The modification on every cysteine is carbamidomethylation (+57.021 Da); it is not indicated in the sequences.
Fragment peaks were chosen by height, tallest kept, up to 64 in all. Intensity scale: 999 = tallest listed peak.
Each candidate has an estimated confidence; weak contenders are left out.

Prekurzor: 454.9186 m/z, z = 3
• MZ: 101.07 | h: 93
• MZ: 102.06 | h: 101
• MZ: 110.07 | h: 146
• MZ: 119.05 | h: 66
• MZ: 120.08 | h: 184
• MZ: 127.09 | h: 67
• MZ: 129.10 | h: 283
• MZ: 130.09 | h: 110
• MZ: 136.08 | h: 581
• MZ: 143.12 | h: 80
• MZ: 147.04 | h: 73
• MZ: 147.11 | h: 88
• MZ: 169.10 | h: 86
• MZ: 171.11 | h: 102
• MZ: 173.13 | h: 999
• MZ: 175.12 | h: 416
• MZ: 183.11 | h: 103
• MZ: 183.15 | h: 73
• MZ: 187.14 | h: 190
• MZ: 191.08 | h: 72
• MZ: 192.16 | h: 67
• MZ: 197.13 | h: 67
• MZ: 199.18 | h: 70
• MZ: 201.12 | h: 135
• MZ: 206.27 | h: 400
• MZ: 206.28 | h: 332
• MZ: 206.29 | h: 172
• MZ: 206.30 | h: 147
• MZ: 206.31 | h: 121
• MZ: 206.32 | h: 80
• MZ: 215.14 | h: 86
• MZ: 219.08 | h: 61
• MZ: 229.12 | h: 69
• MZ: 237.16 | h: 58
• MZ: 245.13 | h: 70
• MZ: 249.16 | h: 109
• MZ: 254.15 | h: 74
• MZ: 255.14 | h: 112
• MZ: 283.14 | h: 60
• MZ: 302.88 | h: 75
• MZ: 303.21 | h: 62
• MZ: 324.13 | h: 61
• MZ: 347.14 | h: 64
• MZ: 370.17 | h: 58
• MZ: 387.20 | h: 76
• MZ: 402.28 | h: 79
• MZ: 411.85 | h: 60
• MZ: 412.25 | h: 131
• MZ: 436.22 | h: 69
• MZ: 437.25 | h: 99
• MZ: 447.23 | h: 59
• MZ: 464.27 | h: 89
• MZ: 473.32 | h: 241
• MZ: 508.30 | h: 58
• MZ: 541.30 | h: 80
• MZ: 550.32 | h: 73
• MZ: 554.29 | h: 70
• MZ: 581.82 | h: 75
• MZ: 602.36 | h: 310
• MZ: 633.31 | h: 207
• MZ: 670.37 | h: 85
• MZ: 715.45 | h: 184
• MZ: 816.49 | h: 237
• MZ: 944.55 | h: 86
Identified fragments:
- 175.12: y1 +R
- 303.21: y2 +K
- 402.28: y3 +V
- 473.32: y4 +A
- 237.16: y4^2
- 602.36: y5 +E
- 715.45: y6 +L
- 816.49: y7 +T
- 944.55: y8 +Q
- 508.30: y9^2 +A
- 581.82: y10^2 +M[Oxidation]
- 201.12: b2 +SL
- 464.27: y8-NH3^2
- 183.11: b2-H2O
- 173.13: a2
- 347.14: internal M[Oxidation]AQ
- 101.07: immonium Q
- 102.06: immonium E
Assignment: SLM[Oxidation]AQTLEAVKR (confidence 0.99)
Mods: oxidation on M3 | Chemical formula: C57H103N17O19S | Calculated mass: 1361.7337 Da | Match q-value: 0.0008 | Species: Mus musculus | Observed mass: 1361.734 Da

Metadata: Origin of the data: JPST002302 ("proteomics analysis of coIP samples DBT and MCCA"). Material from Mus musculus was analysed. Sample conditions: treatment: IgG control pull-down. The enzyme used for digestion was trypsin. MS instrument: Q Exactive | fragmentation: HCD.